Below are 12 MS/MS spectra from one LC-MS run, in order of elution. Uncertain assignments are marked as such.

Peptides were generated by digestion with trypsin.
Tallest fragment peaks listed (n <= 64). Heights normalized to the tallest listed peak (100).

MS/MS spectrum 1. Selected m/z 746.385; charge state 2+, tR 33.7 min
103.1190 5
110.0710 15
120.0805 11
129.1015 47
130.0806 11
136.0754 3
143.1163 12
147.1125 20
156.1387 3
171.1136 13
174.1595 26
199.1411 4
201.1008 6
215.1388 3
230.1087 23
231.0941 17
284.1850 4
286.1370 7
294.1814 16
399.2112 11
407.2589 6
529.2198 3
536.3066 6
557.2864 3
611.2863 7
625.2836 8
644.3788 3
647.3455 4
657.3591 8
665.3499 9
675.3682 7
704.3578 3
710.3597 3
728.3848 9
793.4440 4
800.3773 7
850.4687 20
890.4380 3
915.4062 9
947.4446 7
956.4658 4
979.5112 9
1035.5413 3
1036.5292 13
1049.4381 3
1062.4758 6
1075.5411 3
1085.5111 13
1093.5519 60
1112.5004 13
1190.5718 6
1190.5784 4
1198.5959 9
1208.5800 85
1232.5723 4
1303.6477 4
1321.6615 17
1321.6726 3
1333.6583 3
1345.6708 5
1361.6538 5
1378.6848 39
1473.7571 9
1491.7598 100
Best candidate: LGIDGGEGKEELFK (prob. 0.99)
Order taken from the database: none
Interpreted peaks:
120.0805: immonium F
129.1015: y1-H2O
143.1163: a2
147.1125: y1
171.1136: b2
286.1370: int(GID)
294.1814: y2
536.3066: y4
647.3455: y5-H2O
665.3499: y5
793.4440: y6
850.4687: y7
956.4658: b10
979.5112: y8
1036.5292: y9
1075.5411: y10-H2O
1085.5111: b11
1093.5519: y10
1190.5718: y11-H2O
1198.5959: b12
1208.5800: y11
1303.6477: y12-H2O
1321.6615: y12
1345.6708: b13
1361.6538: y13-NH3
1378.6848: y13
1491.7598: precursor

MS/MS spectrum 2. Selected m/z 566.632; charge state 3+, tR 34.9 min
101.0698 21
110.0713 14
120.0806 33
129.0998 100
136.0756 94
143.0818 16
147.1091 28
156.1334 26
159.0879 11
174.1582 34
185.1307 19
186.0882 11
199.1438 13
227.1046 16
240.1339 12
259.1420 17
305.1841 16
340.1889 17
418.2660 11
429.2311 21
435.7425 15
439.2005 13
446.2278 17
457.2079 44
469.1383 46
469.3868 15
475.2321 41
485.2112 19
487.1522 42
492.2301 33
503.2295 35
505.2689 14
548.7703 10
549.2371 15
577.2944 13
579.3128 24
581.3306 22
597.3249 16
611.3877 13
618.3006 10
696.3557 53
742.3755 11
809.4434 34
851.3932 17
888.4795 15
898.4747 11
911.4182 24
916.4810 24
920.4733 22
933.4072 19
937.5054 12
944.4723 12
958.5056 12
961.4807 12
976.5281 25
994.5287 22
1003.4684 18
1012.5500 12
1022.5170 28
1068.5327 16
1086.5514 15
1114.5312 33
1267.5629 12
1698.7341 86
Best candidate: EKPELYQIDYLGTK at M+1 (prob. 0.99)
Order taken from the database: E1-L5, G12-K14
Interpreted peaks:
101.0698: immonium Q
136.0756: immonium Y
240.1339: b2-H2O
305.1841: y3
340.1889: int(PEL)
418.2660: y4
505.2689: int(IDYL)
579.3128: b5-H2O
581.3306: y5
597.3249: b5
696.3557: y6
742.3755: b6-H2O
809.4434: y7
920.4733: y8-NH3
937.5054: y8

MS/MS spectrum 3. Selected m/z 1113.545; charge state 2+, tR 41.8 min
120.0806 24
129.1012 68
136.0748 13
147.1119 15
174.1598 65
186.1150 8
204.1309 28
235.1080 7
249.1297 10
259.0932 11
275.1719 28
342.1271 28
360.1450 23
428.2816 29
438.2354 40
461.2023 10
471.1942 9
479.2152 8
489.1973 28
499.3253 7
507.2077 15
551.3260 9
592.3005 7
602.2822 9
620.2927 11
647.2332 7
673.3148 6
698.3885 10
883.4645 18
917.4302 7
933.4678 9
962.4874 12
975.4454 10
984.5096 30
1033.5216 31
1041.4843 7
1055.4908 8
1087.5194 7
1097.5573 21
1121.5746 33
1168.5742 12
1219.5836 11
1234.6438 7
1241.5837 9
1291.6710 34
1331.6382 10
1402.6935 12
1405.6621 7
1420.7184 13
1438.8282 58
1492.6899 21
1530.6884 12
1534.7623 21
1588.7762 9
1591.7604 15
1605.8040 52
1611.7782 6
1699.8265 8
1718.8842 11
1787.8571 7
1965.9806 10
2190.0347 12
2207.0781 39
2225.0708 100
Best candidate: EETFIANEGLHTGQFIYAGK at M+1 (prob. 0.99)
Order taken from the database: G13-Q14
Interpreted peaks:
120.0806: immonium F
129.1012: y1-H2O
136.0748: immonium Y
147.1119: y1
204.1309: y2
235.1080: int(YA)
259.0932: b2
275.1719: y3
342.1271: b3-H2O
360.1450: b3
438.2354: y4
479.2152: a4
489.1973: b4-H2O
507.2077: b4
551.3260: y5
592.3005: a5
602.2822: b5-H2O
620.2927: b5
673.3148: b6-H2O
698.3885: y6
883.4645: y8
933.4678: y17²⁺
984.5096: y9
1121.5746: y10
1234.6438: y11
1241.5837: b11
1291.6710: y12
1402.6935: y13-H2O
1420.7184: y13
1534.7623: y14
1588.7762: y15-NH3
1605.8040: y15
1718.8842: y16
1787.8571: b16
2225.0708: precursor

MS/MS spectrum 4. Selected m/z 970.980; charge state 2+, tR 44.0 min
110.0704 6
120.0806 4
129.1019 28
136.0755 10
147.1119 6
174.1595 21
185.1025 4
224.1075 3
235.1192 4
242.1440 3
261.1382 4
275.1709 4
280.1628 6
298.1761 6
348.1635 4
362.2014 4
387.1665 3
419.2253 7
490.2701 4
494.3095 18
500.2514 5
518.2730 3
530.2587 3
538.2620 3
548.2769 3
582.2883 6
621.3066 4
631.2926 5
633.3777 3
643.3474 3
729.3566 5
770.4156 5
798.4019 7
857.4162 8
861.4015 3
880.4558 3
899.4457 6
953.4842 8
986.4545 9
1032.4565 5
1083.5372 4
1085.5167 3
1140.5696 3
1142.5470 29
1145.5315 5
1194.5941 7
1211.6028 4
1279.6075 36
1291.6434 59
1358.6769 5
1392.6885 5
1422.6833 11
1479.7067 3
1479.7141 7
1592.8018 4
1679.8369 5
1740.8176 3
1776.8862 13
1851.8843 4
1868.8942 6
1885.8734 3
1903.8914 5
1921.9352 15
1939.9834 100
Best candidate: YPSLSIHGVEGAFYGSGAK at M+1 (prob. 0.99)
Order taken from the database: G17-A18
Interpreted peaks:
110.0704: immonium H
120.0806: immonium F
129.1019: y1-H2O
136.0755: immonium Y
147.1119: y1
275.1709: y3
280.1628: int(PSL-H2O)
298.1761: int(PSL)
362.2014: y4
419.2253: y5
530.2587: b5-H2O
548.2769: b5
582.2883: y6
631.2926: y13-H2O²⁺
643.3474: b6-H2O
729.3566: y7
770.4156: a7
798.4019: b7
857.4162: y9
986.4545: y10
1083.5372: b10
1085.5167: y11
1140.5696: b11
1142.5470: y12
1211.6028: b12
1279.6075: y13
1358.6769: b13
1392.6885: y14
1479.7141: y15
1592.8018: y16
1679.8369: y17
1776.8862: y18

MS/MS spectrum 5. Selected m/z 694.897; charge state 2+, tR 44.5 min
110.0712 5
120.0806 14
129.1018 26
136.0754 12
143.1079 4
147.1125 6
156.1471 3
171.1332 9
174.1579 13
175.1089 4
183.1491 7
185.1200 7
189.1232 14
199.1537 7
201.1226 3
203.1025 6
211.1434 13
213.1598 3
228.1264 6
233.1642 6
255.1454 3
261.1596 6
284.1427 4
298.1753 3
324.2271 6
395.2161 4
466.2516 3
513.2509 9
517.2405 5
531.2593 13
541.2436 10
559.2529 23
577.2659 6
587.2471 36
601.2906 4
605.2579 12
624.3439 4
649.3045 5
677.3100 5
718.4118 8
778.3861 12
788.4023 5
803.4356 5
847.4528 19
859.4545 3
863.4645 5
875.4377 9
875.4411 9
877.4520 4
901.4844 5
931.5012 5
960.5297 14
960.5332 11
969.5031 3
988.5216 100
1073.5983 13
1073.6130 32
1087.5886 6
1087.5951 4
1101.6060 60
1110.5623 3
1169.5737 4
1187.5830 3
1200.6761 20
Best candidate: LPLVGGHEGAGIVVA (prob. 0.99)
Order taken from the database: L1-P2, V4-E8, G9-A10, V14-A15
Interpreted peaks:
110.0712: immonium H
183.1491: a2
189.1232: y2
211.1434: b2
324.2271: b3
466.2516: b10²⁺
803.4356: b8
931.5012: b10
960.5297: a11
988.5216: b11
1073.6130: a12
1101.6060: b12
1200.6761: b13

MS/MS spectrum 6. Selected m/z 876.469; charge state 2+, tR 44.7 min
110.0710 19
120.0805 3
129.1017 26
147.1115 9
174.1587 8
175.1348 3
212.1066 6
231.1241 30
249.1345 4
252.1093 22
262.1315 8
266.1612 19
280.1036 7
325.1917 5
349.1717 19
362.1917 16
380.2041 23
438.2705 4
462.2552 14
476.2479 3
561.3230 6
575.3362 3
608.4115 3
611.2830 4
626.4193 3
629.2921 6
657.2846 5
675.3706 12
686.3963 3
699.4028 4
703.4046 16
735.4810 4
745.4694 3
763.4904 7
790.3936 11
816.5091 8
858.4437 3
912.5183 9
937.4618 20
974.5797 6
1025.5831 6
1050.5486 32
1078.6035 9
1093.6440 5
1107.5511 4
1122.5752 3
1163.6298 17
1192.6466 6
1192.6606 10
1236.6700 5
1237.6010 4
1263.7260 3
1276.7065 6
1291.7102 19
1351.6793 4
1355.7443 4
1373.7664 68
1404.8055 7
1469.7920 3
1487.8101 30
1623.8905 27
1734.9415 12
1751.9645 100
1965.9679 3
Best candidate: KTAVIDGVFDEVSLEK at M+2 (prob. 0.55)
Interpreted peaks:
120.0805: immonium F
129.1017: y1-H2O
147.1115: y1
575.3362: y5
1122.5752: y10
1237.6010: y11

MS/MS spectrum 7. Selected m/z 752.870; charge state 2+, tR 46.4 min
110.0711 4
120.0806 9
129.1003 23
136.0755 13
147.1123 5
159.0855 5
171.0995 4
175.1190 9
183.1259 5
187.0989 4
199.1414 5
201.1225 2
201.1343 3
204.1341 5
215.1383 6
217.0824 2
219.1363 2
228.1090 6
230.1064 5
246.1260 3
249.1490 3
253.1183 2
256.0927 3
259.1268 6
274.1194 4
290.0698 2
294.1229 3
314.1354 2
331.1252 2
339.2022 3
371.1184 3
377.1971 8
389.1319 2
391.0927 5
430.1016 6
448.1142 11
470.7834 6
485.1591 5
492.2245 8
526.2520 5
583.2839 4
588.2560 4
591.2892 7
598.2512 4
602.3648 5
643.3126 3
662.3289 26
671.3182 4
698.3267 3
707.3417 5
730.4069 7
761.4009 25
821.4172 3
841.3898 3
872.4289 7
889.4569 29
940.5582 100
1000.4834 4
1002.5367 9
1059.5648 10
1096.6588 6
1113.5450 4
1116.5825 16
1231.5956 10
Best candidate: N[Deamidated]GTDGGLQVAVDAMR (prob. 0.65); or NGTDGGLQVAVDAMR at M+1 (prob. 0.25)
The 1 Da shift has two readings: isotope or deamidation.
Interpreted peaks (best match):
175.1190: y1
256.0927: b3-H2O
331.1252: int(GTDG)
371.1184: b4-H2O
377.1971: y3
389.1319: b4
485.1591: b6-H2O
492.2245: y4
591.2892: y5
598.2512: b7-H2O
662.3289: y6
761.4009: y7
872.4289: y8-NH3
889.4569: y8
1002.5367: y9
1059.5648: y10
1116.5825: y11
1231.5956: y12

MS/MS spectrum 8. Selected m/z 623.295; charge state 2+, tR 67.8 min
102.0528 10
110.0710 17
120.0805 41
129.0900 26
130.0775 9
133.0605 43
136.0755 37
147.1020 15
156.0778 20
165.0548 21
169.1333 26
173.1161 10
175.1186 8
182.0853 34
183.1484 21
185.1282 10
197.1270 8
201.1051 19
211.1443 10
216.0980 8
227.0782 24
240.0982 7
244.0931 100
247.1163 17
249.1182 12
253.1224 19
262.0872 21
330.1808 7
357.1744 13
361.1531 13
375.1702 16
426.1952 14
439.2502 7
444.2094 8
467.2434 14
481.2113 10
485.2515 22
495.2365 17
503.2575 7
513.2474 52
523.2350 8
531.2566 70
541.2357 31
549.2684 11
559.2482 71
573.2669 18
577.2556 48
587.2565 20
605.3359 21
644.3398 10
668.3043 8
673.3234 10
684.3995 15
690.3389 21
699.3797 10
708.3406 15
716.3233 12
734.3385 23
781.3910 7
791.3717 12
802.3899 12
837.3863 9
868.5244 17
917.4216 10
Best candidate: DQLSFVM[Oxidation]NLY (prob. 0.99)
Order taken from the database: D1-Q2, F5-V6, N8-Y10
Interpreted peaks:
120.0805: immonium F
136.0755: immonium Y
216.0980: a2
244.0931: b2
357.1744: b3
361.1531: int(VM[Oxidation]N)
375.1702: int(M[Oxidation]NL)
426.1952: b4-H2O
444.2094: b4
481.2113: int(SFVM[Oxidation])
573.2669: b5-H2O
673.3234: b6-NH3
690.3389: b6
802.3899: y6
837.3863: b7

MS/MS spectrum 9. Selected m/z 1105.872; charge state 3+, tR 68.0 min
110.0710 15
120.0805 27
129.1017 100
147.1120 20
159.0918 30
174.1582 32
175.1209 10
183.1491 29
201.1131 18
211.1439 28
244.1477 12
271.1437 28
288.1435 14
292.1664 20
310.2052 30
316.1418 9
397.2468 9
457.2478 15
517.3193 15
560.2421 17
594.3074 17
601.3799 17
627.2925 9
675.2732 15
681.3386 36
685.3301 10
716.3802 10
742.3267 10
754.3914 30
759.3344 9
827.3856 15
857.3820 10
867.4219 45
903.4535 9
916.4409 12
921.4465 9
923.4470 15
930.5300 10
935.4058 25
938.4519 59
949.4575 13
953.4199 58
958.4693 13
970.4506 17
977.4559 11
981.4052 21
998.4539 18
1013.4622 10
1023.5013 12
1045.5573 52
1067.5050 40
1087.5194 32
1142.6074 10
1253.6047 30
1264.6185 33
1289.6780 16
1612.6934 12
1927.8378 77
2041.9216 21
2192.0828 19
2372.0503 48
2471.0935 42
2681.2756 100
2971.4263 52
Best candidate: LVEKYPIVSIEDPFAEDDWEAWSHFYK at M+2 (prob. 0.90)
Order taken from the database: L1-Y5, P6-I7, S9-D12, P13-A15, F25-Y26
Interpreted peaks:
110.0710: immonium H
120.0805: immonium F
129.1017: y1-H2O
147.1120: y1
159.0918: immonium W
292.1664: y2-H2O
397.2468: int(PIVS)
457.2478: y3
560.2421: int(PFAED)
594.3074: y4
627.2925: y9²⁺
681.3386: y5
742.3267: y11²⁺
867.4219: y6
921.4465: y7-NH3
938.4519: y7
1067.5050: y8
1253.6047: y9
1612.6934: y12
1927.8378: y15
2372.0503: y19
2471.0935: y20
2681.2756: y22

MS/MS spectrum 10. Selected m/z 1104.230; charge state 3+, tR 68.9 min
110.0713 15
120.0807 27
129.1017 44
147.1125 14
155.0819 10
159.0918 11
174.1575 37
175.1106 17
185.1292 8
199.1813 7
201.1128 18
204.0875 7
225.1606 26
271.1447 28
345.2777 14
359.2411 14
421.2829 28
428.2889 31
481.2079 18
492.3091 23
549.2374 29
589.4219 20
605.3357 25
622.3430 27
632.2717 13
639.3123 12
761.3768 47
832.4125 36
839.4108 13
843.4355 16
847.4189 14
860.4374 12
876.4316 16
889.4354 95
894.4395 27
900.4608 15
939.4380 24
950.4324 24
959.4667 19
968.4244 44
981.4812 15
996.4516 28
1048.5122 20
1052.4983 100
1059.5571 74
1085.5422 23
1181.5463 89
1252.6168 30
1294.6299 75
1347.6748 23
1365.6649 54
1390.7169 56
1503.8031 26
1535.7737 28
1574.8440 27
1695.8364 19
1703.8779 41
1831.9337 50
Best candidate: LLGAHIIGPNAGEM[Oxidation]IAEAGLALEYGASAEDIAR at M+1 (prob. 0.85)
Order taken from the database: L1-E13, S27-D30, I31-R33
Interpreted peaks:
110.0713: immonium H
155.0819: int(GP)
185.1292: int(IA)
199.1813: a2
359.2411: y3
622.3430: b13²⁺
639.3123: y12-NH3²⁺
761.3768: y7
832.4125: y8
843.4355: b17-H2O²⁺
889.4354: y9
1052.4983: y10
1181.5463: y11
1294.6299: y12
1365.6649: y13
1390.7169: b14
1503.8031: b15
1535.7737: y15
1574.8440: b16
1703.8779: b17
1831.9337: b19

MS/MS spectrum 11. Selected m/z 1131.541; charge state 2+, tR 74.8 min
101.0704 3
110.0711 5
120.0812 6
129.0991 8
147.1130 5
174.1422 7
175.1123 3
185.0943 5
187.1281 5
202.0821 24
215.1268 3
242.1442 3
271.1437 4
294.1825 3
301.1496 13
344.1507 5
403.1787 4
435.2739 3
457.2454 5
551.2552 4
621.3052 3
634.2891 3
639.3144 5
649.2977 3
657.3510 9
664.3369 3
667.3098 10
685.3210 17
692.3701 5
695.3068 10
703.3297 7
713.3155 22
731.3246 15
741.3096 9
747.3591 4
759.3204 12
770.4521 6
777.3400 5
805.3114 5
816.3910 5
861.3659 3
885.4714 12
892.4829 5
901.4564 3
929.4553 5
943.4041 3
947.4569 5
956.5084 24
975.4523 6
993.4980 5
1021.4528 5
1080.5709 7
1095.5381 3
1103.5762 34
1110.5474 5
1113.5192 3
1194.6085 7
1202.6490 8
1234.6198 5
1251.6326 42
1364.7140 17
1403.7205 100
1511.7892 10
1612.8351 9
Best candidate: DLDM[Oxidation]SATFIGNSTSIQELFR at M+1 (prob. 0.99)
Order taken from the database: D1-D3, M4-A6, S12-T13, S14-I15, Q16-E17, L18-R20
Interpreted peaks:
101.0704: immonium Q
120.0812: immonium F
344.1507: b3
435.2739: y3
692.3701: y5
892.4829: y7
1080.5709: y9
1194.6085: y10
1234.6198: y11-NH3
1251.6326: y11
1364.7140: y12
1511.7892: y13
1612.8351: y14

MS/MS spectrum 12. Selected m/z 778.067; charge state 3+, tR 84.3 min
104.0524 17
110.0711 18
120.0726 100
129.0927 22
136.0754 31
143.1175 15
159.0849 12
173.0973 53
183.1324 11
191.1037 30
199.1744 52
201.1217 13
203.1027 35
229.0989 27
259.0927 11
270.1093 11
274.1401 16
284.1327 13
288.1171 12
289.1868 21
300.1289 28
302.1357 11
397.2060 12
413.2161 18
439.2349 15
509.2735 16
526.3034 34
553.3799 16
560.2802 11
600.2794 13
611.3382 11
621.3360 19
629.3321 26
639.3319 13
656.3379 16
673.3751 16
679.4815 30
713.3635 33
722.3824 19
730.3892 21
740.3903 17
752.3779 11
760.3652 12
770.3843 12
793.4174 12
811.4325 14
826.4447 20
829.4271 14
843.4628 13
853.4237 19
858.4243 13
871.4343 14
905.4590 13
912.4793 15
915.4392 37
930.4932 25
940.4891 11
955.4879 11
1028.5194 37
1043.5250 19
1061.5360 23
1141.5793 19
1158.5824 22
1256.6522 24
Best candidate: IINNAFGIEEGLMTTVHSITAT (prob. 0.90)
Order taken from the database: I1-A5, E9-G11, T15-V16, H17-T20, A21-T22
Interpreted peaks:
104.0524: immonium M
110.0711: immonium H
191.1037: y2
274.1401: y3-H2O
413.2161: int(INNA)
439.2349: int(TTVH)
509.2735: b5-NH3
526.3034: b5
629.3321: y6
656.3379: b6-NH3
673.3751: b6
713.3635: b7-NH3
730.3892: b7
811.4325: y8-H2O
826.4447: b8-NH3
829.4271: y8
843.4628: b8
912.4793: y9-H2O
930.4932: y9
955.4879: b9-NH3
1043.5250: y10-H2O
1061.5360: y10
1141.5793: b11-NH3
1158.5824: b11